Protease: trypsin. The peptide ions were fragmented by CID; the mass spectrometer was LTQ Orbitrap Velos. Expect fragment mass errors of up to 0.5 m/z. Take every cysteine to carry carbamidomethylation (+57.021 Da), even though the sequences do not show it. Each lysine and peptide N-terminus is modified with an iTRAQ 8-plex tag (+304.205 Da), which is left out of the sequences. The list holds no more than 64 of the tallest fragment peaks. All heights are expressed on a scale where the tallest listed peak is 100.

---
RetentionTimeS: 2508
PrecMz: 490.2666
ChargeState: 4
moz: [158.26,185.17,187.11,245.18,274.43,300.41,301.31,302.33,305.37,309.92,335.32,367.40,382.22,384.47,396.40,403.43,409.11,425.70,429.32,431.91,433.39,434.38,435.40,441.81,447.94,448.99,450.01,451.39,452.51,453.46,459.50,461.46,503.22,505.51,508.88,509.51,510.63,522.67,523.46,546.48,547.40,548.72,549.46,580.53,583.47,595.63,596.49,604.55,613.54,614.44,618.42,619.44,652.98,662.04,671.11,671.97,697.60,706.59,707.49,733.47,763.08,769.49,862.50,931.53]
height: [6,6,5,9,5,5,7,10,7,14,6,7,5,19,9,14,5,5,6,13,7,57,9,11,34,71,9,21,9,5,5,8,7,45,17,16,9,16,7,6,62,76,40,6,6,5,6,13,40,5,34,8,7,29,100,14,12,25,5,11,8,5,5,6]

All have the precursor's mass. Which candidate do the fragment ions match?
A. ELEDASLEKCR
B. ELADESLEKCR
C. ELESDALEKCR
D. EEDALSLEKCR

Chosen: B (ELADESLEKCR).

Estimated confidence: 99%
Ion assignments: 335.32: y2 +CR; 384.47: y3++ +K; 448.99: y4++ +E; 505.51: y5++ +L; 548.72: y6++ +S; 613.54: y7++ +E; 671.11: y8++ +D; 447.94: y8+++; 706.59: y9++ +A; 763.08: y10++ +L; 434.38: b1 +E; 547.40: b2 +L; 618.42: b3 +A; 309.92: b3++; 733.47: b4 +D; 862.50: b5 +E; 431.91: b5++; 596.49: b8++ +SLE; 604.55: y7-H2O++; 662.04: y8-H2O++; 697.60: y9-H2O++; 931.53: b6-H2O; 435.40: b1 M+1; 619.44: b3 M+1